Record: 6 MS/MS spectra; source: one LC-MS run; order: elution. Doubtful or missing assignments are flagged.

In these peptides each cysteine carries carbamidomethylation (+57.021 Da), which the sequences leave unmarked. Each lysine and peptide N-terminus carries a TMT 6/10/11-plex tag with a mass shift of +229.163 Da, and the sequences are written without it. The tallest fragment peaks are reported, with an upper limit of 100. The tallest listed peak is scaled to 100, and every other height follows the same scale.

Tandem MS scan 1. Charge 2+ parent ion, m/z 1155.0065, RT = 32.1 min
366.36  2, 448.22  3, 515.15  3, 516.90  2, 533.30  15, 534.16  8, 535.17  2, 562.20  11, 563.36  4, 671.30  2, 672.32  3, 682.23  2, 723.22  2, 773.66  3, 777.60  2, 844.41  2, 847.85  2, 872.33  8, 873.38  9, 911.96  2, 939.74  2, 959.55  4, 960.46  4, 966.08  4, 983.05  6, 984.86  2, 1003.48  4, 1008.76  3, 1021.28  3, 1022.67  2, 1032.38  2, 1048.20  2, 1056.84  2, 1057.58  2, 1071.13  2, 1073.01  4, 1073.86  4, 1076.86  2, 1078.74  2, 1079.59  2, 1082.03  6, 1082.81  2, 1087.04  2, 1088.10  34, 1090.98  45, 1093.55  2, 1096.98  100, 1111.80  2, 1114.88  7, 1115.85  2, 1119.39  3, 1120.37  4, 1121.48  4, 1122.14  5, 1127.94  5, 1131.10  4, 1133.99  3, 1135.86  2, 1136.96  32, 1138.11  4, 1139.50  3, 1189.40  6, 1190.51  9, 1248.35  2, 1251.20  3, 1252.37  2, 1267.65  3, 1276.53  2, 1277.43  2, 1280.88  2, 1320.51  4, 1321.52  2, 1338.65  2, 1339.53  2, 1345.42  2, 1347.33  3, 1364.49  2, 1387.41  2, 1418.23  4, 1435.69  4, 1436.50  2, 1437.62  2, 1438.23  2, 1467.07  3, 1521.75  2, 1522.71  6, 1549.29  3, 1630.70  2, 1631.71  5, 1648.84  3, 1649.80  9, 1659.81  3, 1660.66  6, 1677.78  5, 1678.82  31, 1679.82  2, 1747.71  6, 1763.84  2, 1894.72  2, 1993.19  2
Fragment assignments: 448.22 (b2), 515.15 (y5-H2O), 533.30 (y5), 562.20 (b3), 563.36 (b3 iso1), 872.33 (b6), 959.55 (b7), 1021.28 (y11-H3PO4), 1119.39 (y11), 1120.37 (y12-H3PO4), 1189.40 (b9), 1276.53 (b10), 1277.43 (b10 iso1), 1338.65 (y14-H3PO4), 1437.62 (y15-H3PO4), 1521.75 (b13), 1631.71 (y16-H2O), 1648.84 (y17-H3PO4), 1649.80 (y16), 1677.78 (b15-H3PO4), 1747.71 (a15)
Candidates:
1. SMNPNVSMVSSASSS(ph)PSSSR via the M+1 peak (0.70)
2. SMNPNVSMVSSASS(ph)SPSSSR via the M+1 peak (0.10)
3. SMNPN(deam)VSMVSSASS(ph)SPSSSR (0.05)
Species: Homo sapiens

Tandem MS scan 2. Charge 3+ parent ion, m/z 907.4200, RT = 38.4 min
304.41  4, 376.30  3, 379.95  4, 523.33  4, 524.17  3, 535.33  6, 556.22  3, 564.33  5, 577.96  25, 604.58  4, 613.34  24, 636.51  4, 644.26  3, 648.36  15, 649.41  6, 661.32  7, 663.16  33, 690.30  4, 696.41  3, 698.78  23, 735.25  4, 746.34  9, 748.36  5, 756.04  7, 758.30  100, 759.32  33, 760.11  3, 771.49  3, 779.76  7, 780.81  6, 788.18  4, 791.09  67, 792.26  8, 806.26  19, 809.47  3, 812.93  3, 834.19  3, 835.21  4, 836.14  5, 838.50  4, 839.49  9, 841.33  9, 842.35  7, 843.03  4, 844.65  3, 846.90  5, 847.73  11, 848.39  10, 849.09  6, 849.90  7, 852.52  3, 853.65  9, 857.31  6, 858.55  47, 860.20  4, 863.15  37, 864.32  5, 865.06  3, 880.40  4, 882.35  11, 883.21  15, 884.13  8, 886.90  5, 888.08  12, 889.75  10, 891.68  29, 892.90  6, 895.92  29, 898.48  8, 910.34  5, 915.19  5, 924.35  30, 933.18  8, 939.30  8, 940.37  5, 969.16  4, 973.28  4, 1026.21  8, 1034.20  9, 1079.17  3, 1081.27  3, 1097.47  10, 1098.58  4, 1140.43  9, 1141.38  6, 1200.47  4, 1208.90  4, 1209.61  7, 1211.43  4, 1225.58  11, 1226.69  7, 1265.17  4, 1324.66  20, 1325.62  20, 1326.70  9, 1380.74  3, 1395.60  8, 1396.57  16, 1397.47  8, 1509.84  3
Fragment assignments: 535.33 (b3), 564.33 (y4), 577.96 (b9++), 613.34 (b10++), 644.26 (y5-NH3), 648.36 (b4), 649.41 (b4 iso1), 661.32 (y5), 663.16 (y11++ or b11++), 698.78 (y12++ or b12++), 746.34 (b13-H2O++), 748.36 (y13++), 758.30 (y6), 759.32 (y6 iso1), 791.09 (b14++), 841.33 (y7-H3PO4), 847.73 (b15++), 882.35 (b6), 891.68 (b16++), 939.30 (y7), 940.37 (y7 iso1), 1097.47 (b8), 1098.58 (b8 iso1), 1140.43 (y9), 1141.38 (y9 iso1), 1211.43 (y10), 1225.58 (b10), 1226.69 (b10 iso1), 1324.66 (b11), 1395.60 (b12), 1396.57 (y12), 1397.47 (y12 iso1), 1509.84 (b13)
Candidates:
1. AAYLSM(ox)SQGAVANANST(ph)PPPYER (0.95)
Explained intensity: 51%
Cleavages seen: 15 of 22
Species: Homo sapiens
Residues the ladder does not order: A1-Y3, S5-M6, S7-Q8, P20-R23

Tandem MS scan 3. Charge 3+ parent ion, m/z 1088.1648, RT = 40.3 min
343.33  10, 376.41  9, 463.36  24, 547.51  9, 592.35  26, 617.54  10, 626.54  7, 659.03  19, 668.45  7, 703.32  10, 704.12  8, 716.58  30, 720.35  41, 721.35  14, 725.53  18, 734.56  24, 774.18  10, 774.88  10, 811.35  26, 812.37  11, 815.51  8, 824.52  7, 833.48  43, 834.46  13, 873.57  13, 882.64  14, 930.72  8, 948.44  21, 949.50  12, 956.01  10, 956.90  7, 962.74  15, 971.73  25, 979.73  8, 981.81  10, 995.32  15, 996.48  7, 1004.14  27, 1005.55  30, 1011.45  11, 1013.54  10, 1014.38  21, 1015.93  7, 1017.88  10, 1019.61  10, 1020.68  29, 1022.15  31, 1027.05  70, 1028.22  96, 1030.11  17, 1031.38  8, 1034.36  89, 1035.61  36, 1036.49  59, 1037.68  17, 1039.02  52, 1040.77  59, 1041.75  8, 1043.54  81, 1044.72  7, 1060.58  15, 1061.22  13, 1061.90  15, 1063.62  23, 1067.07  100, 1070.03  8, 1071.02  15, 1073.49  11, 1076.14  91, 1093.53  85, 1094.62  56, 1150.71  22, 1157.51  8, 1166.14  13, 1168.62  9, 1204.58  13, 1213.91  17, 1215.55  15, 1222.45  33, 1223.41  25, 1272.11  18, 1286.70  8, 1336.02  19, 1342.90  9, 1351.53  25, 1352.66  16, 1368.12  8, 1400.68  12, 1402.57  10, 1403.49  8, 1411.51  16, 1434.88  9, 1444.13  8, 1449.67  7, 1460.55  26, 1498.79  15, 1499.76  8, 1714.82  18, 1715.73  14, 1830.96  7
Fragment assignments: 343.33 (b1), 376.41 (y1), 463.36 (y2), 547.51 (y7++), 592.35 (y3), 668.45 (b10-H3PO4++), 703.32 (y4-NH3), 720.35 (y4), 721.35 (y4 iso1), 774.88 (b11++), 815.51 (y5-H2O), 833.48 (y5), 834.46 (y5 iso1), 1005.55 (y14++), 1036.49 (b16-H3PO4++), 1093.53 (y7), 1094.62 (y7 iso1), 1157.51 (y17++), 1204.58 (y8-H2O), 1215.55 (b18++), 1222.45 (y8), 1223.41 (y8 iso1), 1272.11 (b19++), 1336.02 (b20++), 1351.53 (y9 or b21-H3PO4++), 1400.68 (b21++), 1444.13 (b22++), 1460.55 (y22++), 1498.79 (y10), 1499.76 (y10 iso1), 1714.82 (y12), 1715.73 (y12 iso1)
Candidates:
1. LPQQ(deam)DHTTTT(ph)DSEM(ox)EEPYLQESK (0.35)
2. LPQ(deam)QDHTTTT(ph)DSEM(ox)EEPYLQESK (0.35)
3. LPQQDHTTTT(ph)DSEM(ox)EEPYLQESK via the M+1 peak (0.05)
The extra dalton could be deamidation or an isotope peak.

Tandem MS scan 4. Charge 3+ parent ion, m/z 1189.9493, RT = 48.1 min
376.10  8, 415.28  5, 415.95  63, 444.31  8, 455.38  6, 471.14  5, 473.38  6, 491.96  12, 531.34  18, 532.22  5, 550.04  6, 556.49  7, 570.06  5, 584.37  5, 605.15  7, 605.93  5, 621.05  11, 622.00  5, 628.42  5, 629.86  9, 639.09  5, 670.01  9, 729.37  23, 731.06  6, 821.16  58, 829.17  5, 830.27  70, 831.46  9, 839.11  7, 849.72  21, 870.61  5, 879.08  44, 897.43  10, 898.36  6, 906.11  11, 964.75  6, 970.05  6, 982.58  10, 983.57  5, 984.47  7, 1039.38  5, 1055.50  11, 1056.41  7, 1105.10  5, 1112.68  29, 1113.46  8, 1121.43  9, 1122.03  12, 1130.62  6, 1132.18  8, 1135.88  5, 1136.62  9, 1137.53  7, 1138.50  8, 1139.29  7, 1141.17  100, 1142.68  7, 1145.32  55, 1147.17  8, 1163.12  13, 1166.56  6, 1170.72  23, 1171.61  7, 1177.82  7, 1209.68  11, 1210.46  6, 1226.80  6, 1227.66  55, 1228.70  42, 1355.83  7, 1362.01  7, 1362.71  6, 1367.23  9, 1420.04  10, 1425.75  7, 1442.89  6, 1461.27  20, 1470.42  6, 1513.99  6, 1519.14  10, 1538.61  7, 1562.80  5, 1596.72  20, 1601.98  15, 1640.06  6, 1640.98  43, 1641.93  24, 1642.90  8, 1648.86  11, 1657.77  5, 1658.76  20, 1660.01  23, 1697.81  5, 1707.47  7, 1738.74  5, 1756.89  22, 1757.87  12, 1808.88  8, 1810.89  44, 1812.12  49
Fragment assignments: 415.95 (y3++), 444.31 (b2), 531.34 (b3), 532.22 (b3 iso1), 628.42 (b4), 639.09 (y7++), 729.37 (b5), 731.06 (y9-H3PO4++), 821.16 (b15++), 849.72 (b16++), 879.08 (y11++), 897.43 (b7), 898.36 (b7 iso1), 906.11 (b17++), 984.47 (b8), 1055.50 (b9), 1056.41 (b9 iso1), 1122.03 (y16++), 1170.72 (y17++), 1209.68 (b11-H2O), 1227.66 (b11), 1228.70 (b11 iso1), 1420.04 (y23++), 1425.75 (b13), 1461.27 (y24-H2O++), 1519.14 (y25++), 1596.72 (b27++), 1640.98 (b15), 1641.93 (b15 iso1), 1658.76 (y11-H3PO4), 1660.01 (y10), 1697.81 (b16), 1756.89 (y11), 1757.87 (y11 iso1), 1810.89 (b17)
Candidates:
1. TLSPTPASATAPTSQGIPTS(ph)DEESTPKK via the M+1 peak (0.70)
2. TLSPTPASATAPTSQGIPT(ph)SDEESTPKK via the M+1 peak (0.10)
3. TLSPTPASATAPTSQGIPTSDEEST(ph)PKK via the M+1 peak (0.10)
The peaks do not settle the modification site.
Species: Homo sapiens

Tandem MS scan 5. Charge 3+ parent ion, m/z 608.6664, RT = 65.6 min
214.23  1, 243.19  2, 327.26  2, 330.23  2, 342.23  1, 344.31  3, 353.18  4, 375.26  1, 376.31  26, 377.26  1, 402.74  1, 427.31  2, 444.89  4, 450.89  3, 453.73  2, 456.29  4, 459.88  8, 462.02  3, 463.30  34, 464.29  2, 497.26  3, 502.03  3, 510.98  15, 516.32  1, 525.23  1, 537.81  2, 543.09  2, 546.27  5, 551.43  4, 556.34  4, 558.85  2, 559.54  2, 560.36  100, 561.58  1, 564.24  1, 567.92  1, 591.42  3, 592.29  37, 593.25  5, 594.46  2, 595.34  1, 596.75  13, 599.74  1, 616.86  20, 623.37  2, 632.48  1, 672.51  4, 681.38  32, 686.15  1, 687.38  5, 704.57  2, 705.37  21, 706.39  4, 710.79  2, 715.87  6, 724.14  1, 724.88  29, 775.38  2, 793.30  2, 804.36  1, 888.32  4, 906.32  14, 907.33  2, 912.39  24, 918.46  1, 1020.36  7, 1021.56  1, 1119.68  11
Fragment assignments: 353.18 (y4++), 376.31 (y1), 377.26 (y1 iso1), 459.88 (y6++), 462.02 (b7-H3PO4++), 463.30 (y2), 464.29 (y2 iso1), 497.26 (b3-H3PO4), 510.98 (b7++), 551.43 (b8-H2O++), 560.36 (b8++), 592.29 (y3), 593.25 (y3 iso1), 616.86 (b9++), 672.51 (b10-H2O++), 681.38 (b10++), 687.38 (y4-H2O), 705.37 (y4), 706.39 (y4 iso1), 715.87 (b11-H2O++), 724.88 (b11++), 775.38 (b5-H2O), 793.30 (b5), 888.32 (b6-H2O), 906.32 (b6), 907.33 (b6 iso1), 1020.36 (b7), 1119.68 (b8)
Candidates:
1. PST(ph)PTINVLESK (0.60)
2. PS(ph)TPTINVLESK (0.40)
The peaks do not settle the modification site.
Species: Homo sapiens

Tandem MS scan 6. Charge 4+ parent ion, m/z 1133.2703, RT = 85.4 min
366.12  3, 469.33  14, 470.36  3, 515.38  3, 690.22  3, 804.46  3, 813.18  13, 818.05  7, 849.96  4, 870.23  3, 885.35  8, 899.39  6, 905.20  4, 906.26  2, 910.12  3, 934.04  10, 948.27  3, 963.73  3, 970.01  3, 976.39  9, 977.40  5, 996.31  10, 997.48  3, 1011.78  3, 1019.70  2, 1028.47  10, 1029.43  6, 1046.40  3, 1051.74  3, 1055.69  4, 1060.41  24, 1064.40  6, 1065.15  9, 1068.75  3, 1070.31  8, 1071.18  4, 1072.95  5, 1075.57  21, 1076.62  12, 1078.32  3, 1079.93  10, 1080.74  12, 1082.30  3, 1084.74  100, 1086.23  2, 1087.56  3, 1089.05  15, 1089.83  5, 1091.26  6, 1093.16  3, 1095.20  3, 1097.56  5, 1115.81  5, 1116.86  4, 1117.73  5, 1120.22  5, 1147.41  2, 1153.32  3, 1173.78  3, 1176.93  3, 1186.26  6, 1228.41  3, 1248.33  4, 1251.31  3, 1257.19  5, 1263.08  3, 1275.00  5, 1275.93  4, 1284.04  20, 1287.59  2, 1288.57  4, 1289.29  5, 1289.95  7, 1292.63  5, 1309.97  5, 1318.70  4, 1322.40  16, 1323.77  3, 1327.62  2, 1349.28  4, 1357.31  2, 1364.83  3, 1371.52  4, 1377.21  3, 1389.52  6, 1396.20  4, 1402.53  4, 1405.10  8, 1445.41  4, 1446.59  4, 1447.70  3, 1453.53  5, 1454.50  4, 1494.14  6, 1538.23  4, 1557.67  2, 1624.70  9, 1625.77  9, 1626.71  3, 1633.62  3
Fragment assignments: 469.33 (b3-H3PO4), 470.36 (b3-H3PO4 iso1), 690.22 (y6), 813.18 (y16++), 934.04 (b15-H3PO4++), 976.39 (y10), 977.40 (y10 iso1), 1028.47 (b8-H3PO4), 1029.43 (b8-H3PO4 iso1), 1075.57 (y11), 1076.62 (y11 iso1), 1322.40 (y37+++), 1396.20 (y27-H3PO4++), 1624.70 (y16), 1625.77 (y30++)
Candidates:
1. AVS(ph)PPHLDGPPS(ph)PRS(ph)PVIGSEVFLPNSNHVASGAGEAEER (0.70)
2. AVS(ph)PPHLDGPPS(ph)PRSPVIGS(ph)EVFLPNSNHVASGAGEAEER (0.10)
The peaks do not settle the modification site.
Species: Homo sapiens

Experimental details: Sample: Homo sapiens. Sample conditions: strain: HEK293T; material: cells; extract: phosphopeptide enrichment (Fe-NTA); fraction: 6. The digestion used trypsin. For these measurements the instrument was Orbitrap Fusion Lumos and fragmentation was done by CID. Fragments were measured at unit resolution, so match them within 0.5 m/z.